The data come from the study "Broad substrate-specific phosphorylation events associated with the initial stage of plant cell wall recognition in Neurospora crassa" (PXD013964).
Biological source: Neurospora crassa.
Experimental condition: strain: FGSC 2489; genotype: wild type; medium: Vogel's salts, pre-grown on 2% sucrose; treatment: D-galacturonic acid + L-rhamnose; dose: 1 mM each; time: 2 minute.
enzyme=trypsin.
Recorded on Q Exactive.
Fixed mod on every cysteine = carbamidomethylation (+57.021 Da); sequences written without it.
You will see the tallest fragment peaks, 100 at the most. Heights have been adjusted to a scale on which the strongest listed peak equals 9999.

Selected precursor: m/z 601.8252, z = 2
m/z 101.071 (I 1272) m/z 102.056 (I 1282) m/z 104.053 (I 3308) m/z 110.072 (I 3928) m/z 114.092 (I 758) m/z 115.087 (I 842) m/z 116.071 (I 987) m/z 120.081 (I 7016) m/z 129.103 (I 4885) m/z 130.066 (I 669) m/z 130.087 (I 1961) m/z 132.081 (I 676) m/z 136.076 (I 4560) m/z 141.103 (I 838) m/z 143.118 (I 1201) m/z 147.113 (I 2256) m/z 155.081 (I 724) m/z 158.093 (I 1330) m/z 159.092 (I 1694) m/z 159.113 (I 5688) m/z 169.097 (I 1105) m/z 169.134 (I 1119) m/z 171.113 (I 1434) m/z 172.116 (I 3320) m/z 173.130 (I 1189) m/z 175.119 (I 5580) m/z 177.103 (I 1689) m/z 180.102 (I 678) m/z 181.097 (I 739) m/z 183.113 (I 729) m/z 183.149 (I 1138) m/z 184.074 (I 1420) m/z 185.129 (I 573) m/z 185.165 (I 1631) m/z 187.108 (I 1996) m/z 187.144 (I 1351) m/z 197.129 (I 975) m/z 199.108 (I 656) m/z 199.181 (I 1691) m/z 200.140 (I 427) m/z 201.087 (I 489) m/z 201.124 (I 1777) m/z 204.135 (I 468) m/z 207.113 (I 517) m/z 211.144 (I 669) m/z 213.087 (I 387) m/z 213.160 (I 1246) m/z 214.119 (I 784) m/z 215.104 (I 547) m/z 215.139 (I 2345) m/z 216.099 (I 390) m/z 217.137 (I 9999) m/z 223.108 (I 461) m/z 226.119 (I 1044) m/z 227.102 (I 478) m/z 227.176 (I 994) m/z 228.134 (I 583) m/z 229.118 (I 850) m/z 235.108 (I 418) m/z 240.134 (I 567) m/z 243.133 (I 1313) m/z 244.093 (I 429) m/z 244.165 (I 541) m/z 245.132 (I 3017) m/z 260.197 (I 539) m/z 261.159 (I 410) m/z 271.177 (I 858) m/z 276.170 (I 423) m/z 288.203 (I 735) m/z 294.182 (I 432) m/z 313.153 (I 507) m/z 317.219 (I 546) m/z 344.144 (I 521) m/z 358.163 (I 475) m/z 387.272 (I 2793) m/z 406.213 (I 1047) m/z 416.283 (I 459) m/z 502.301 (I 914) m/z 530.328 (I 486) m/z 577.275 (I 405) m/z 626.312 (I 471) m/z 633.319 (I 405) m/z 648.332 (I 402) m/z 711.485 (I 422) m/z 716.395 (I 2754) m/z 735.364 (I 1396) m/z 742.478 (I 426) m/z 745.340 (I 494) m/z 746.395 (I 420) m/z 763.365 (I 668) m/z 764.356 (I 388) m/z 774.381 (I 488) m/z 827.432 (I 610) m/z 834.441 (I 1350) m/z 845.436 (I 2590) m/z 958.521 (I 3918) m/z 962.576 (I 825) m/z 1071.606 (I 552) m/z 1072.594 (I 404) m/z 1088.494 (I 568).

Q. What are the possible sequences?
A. MLLEDVDVLR (99%)

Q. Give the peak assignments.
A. immonium E 102.056, immonium M 104.053, y1-17 158.093, y1 175.119, a2 217.137, b2 245.132, y2-17 271.177, y2 288.203, EDV internal 344.144, LED internal 358.163, y3 387.272, y4 502.301, y6 716.395, y7-18 827.432, y7 845.436, y8 958.521, y9 1071.606

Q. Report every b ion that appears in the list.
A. b2.

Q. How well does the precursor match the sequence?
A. Since the calculated m/z is 601.8261, the error works out to -1.5 ppm.

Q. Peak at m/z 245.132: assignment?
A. m/z 245.132 is identified as b2, representing the first 2 residues (ML), charge 1+.